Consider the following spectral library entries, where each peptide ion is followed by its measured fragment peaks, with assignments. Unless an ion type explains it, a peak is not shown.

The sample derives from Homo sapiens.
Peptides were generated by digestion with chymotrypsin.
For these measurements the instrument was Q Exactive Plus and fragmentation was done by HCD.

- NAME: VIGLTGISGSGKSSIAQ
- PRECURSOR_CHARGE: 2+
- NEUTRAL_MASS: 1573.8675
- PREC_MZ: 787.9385
(101.071,22) "Q immonium"
(130.050,21) "y1-NH3"
(143.118,12) "internal IG-CO"
(147.076,58) "y1"
(171.112,12) "internal IG"
(173.128,11) "internal IS-CO"
(185.165,74) "a2"
(186.123,10) "internal GK"
(200.103,14) "y2-H2O"
(201.087,20) "y2-NH3"
(201.123,13) "internal IS"
(213.159,46) "b2"
(218.113,50) "y2"
(254.150,11) "internal GLT-H2O"
(270.181,100) "b3"
(272.159,24) "internal GLT"
(329.182,12) "internal GLTG"
(355.270,34) "a4"
(383.267,10) "b4"
(484.312,16) "b5"
(513.340,10) "a6"
(523.326,15) "b6-H2O"
(541.333,32) "b6"
(777.402,10) "y8"
(834.431,49) "y9"
(921.461,98) "y10"
(1034.550,14) "y11"
(1091.569,51) "y12"
(1192.616,48) "y13"
(1362.729,22) "y15"
$$$$
Assignment confidence: 99%

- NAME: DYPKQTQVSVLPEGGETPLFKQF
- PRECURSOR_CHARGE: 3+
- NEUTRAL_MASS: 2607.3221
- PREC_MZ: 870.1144
(101.071,8) "Q immonium"
(120.081,13) "F immonium"
(136.076,10) "Y immonium"
(166.086,9) "y1"
(183.149,7) "internal LP-CO"
(187.108,8) "internal VS"
(199.107,13) "internal TP"
(211.144,9) "internal LP"
(226.155,8) "internal PK"
(227.102,23) "internal PE"
(251.102,53) "a2"
(276.133,26) "y2-H2O"
(276.169,17) "internal FK"
(277.116,18) "y2-NH3"
(279.097,32) "b2"
(284.124,13) "internal PEG"
(294.144,21) "y2"
(358.212,9) "internal PLF"
(422.242,30) "y3"
(431.208,12) "b7++"
(470.187,14) "internal PEGGE"
(480.742,15) "b8++"
(486.307,18) "internal PLFK"
(515.253,64) "b9-H2O++"
(524.258,20) "b9++"
(564.787,19) "b10-H2O++"
(569.308,18) "y4"
(571.234,20) "internal PEGGET"
(666.329,7) "y12-H2O++"
(666.830,10) "y12-NH3++"
(675.340,59) "y12++"
(682.388,23) "y5"
(731.880,9) "y13++"
(779.444,51) "y6"
(861.409,21) "b7"
(880.492,13) "y7"
(960.478,12) "b8"
(1029.498,37) "b9-H2O"
(1047.509,16) "b9"
(1123.577,19) "y10"
(1128.567,8) "b10-H2O"
(1146.579,28) "b10"
(1252.615,7) "y11"
(1259.663,23) "b11"
(1332.655,11) "y12-NH3"
(1349.673,100) "y12"
(1462.757,8) "y13"
$$$$
Assignment confidence: 99%

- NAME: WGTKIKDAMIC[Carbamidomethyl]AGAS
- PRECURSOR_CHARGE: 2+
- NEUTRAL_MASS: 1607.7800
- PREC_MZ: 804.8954
(104.053,23) "M immonium"
(129.066,27) "internal AG"
(133.043,47) "C(cam) immonium"
(159.077,20) "y2-H2O"
(159.091,100) "W immonium"
(175.090,19) "internal AM-CO"
(177.087,28) "y2"
(200.103,34) "internal AGA"
(203.084,20) "internal AM"
(204.079,46) "internal C[Carbamidomethyl]A-CO"
(216.098,28) "y3-H2O"
(230.151,16) "internal TK"
(232.075,70) "internal C[Carbamidomethyl]A"
(244.110,16) "b2"
(274.121,23) "internal IC[Carbamidomethyl]"
(289.095,61) "internal C[Carbamidomethyl]AG"
(305.147,28) "y4"
(345.155,45) "b3"
(360.132,56) "internal C[Carbamidomethyl]AGA"
(465.177,54) "y5"
(572.812,18) "b10++"
(578.265,24) "y6"
(586.335,56) "b5"
(644.318,15) "b11-NH3++"
(652.833,38) "b11++"
(674.347,19) "y13-H2O++"
(688.342,28) "b12++"
(708.346,21) "b13-NH3++"
(716.858,46) "b13++"
(743.857,19) "b14-NH3++"
(752.373,44) "b14++"
(795.883,29) "precursor-H2O++"
(796.379,31) "precursor-NH3++"
(900.484,17) "b8"
(1031.534,59) "b9"
(1144.625,90) "b10"
(1304.630,25) "b11"
$$$$
Assignment confidence: 99%

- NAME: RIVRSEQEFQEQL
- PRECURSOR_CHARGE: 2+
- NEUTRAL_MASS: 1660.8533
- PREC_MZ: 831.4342
(101.071,10) "Q immonium"
(120.081,14) "F immonium"
(240.097,11) "internal EQ-H2O"
(242.149,12) "y2-H2O"
(243.132,11) "y2-NH3"
(258.108,11) "internal EQ"
(260.162,9) "y2"
(276.135,6) "internal FQ"
(491.260,6) "b8-NH3++"
(499.772,24) "b8++"
(525.358,8) "b4"
(564.796,5) "b9-NH3++"
(573.308,8) "b9++"
(628.825,7) "b10-NH3++"
(637.336,15) "b10++"
(664.332,5) "y5"
(693.340,13) "b11-NH3++"
(701.857,61) "b11++"
(724.413,5) "b6-NH3"
(741.436,12) "b6"
(757.375,9) "b12-NH3++"
(765.886,30) "b12++"
(766.382,40) "b12++ isotope"
(822.427,18) "precursor-H2O++"
(822.921,100) "precursor-NH3++"
(852.467,7) "b7-NH3"
(921.424,5) "y7"
(981.516,15) "b8-NH3"
(998.549,7) "b8"
(1128.578,12) "b9-NH3"
(1256.642,11) "b10-NH3"
(1385.684,11) "b11-NH3"
(1505.741,5) "y12"
$$$$
Assignment confidence: 99%

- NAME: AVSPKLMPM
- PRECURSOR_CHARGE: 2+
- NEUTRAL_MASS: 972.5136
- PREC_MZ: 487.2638
(104.053,5) "M immonium"
(143.118,100) "a2"
(157.097,3) "internal SP-CO"
(171.112,44) "b2"
(185.092,4) "internal SP"
(226.155,10) "internal PK"
(242.149,6) "b5++"
(247.111,79) "y2"
(258.145,7) "b3"
(313.186,9) "internal SPK"
(358.694,4) "y6++"
(373.226,5) "internal KLM"
(378.151,4) "y3"
(426.270,20) "internal SPKL"
(470.279,20) "internal PKLM"
(578.367,4) "b6-H2O"
(619.330,3) "y5"
(709.407,6) "b7-H2O"
(716.381,11) "y6"
(727.417,16) "b7"
(803.415,13) "y7"
$$$$
Assignment confidence: 99%

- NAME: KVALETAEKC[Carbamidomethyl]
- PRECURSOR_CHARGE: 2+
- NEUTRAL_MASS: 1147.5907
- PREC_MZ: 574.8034
(102.055,29) "E immonium"
(133.043,42) "C(cam) immonium"
(179.048,88) "y1"
(228.170,31) "b2"
(307.143,54) "y2"
(431.179,13) "internal ETAE"
(436.185,17) "y3"
(507.227,15) "y4"
(608.270,31) "y5"
(737.309,29) "y6"
(842.459,34) "b8"
(850.391,28) "y7"
(921.432,100) "y8"
(970.547,16) "b9"
(1020.502,31) "y9"
$$$$
Assignment confidence: 99%